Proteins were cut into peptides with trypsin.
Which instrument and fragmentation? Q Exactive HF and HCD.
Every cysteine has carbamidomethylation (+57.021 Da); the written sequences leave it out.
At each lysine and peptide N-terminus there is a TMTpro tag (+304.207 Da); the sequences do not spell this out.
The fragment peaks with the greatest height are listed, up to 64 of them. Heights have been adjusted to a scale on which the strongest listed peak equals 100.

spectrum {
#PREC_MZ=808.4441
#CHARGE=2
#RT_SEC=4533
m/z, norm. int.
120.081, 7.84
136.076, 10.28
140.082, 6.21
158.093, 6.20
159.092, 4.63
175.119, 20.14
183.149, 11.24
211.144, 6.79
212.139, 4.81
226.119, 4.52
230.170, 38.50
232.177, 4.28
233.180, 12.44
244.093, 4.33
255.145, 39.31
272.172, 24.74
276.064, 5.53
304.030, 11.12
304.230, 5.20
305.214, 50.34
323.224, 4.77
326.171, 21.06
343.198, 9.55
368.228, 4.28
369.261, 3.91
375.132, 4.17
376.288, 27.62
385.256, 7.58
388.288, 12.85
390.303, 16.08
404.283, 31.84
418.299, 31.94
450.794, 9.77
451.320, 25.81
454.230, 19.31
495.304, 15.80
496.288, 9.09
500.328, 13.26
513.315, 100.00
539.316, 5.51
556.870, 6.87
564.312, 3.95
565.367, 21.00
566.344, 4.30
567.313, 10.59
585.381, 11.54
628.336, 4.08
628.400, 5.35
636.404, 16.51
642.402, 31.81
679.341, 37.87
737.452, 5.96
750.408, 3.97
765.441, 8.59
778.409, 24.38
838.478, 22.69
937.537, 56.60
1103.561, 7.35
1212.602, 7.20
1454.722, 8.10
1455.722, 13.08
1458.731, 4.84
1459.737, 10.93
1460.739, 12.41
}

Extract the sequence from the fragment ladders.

Precursor m/z 808.4441 at 2+ works out to 1614.874 Da neutral mass.

y series | from C-terminus | start H2O + H+ (19.018):
y1 175.119: +156.101 = R
y2 272.172: +97.053 = P
y3 385.256: +113.084 = L/I
y4 513.315: +128.059 = Q
y5 628.336: +115.021 = D
y7 838.478: +210.142 = perhaps L/I + P (order unknown)
y(n) 1212.602: +374.124 = a stretch of undetermined residues
How far from the last y ion to MH+? 403.28 = V with the terminal +304.21

In the b series, reading runs from the N-terminus and begins at a proton (1.007):
b1 404.283: +403.276 = V with the terminal +304.21
b2 564.312: +160.029 = C(+57.02)
b3 679.341: +115.029 = D
b4 778.409: +99.068 = V

These singly charged ions give only part of the sequence: VCDV[210.142]DQLPR. Read L as L or I.

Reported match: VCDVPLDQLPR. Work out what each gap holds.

210.142 = PL (calculated 210.137)
Whole peptide: calculated 1614.872 Da, measured 1614.874.

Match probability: 99%
Ions assigned: y1 +R = 175.119, y2 +P = 272.172, y3 +L = 385.256, y4 +Q = 513.315, y5 +D = 628.336, y7 +PL = 838.478, y10 +CDV = 1212.602, b1 +V = 404.283, b2 +C = 564.312, b3 +D = 679.341, b4 +V = 778.409, y1-NH3 = 158.093, y2-NH3 = 255.145, y3-NH3 = 368.228, y4-H2O = 495.304, y4-NH3 = 496.288, a1 = 376.288, int. PL-CO = 183.149, int. PL = 211.144, int. DQ = 244.093, int. CD = 276.064, int. PLD = 326.171, int. CDV = 375.132, int. PLDQ = 454.230, int. PLDQL = 567.313, intact tag = 305.214